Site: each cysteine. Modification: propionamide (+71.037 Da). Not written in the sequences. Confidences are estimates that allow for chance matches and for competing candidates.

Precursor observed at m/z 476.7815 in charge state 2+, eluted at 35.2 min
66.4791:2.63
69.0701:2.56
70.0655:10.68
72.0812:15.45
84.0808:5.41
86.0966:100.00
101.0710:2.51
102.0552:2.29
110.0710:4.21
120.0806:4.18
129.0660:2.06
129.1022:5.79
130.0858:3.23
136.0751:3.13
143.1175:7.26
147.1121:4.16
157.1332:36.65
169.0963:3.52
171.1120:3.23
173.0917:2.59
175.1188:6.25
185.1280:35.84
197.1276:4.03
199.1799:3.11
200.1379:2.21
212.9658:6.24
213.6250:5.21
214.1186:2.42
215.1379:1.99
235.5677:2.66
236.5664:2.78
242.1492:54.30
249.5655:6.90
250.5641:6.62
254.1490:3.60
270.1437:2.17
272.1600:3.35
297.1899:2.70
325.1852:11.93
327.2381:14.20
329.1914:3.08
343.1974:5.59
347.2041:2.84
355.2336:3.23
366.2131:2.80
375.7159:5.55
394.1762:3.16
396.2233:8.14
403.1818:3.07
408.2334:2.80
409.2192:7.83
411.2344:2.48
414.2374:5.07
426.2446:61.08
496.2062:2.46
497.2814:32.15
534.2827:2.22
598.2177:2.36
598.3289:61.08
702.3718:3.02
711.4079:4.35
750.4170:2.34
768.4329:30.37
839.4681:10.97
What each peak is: 175.1188 [y1+ +R], 329.1914 [y3+ +PG], 426.2446 [y4+ +P], 497.2814 [y5+ +A], 598.3289 [y6+ +T], 711.4079 [y7+ +L], 768.4329 [y8+ +G], 839.4681 [y9+ +A], 185.1280 [b2+ +IA], 242.1492 [b3+ +G], 355.2336 [b4+ +L], 408.2334 [y4-H2O+], 409.2192 [y4-NH3+], 347.2041 [y7-H2O++], 750.4170 [y8-H2O+], 375.7159 [y8-H2O++], 411.2344 [y9-H2O++], 157.1332 [a2+], 327.2381 [a4+], 101.0710 [internal AG-CO], 129.0660 [internal AG], 143.1175 [internal GL-CO], 169.0963 [internal AP], 171.1120 [internal GL], 173.0917 [internal TA], 197.1276 [internal LT-H2O], 215.1379 [internal LT], 254.1490 [internal GLT-H2O], 270.1437 [internal TAP], 272.1600 [internal GLT], 343.1974 [internal AGLT], 70.0655 [Imm-P], 86.0966 [Imm-L/I]
Assignment: IAGLTAPPGR, probability 0.99
Calculated mass: 951.5502 Da
Precursor mass error: -1.8 ppm
Cleavages seen: 8 of 9
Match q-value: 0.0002
Taxon: Bos taurus
Residues the ladder does not order: P8-G9

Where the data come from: Organism(s): Bos taurus. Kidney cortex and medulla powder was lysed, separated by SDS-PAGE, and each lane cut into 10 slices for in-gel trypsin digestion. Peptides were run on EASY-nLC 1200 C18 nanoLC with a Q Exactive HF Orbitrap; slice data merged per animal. Sample conditions: strain: German Holstein; material: kidney cortex and medulla; medium: total mixed ration, 15% crude protein. The proteins underwent trypsin digestion. Mass spectrometer used: Q Exactive HF.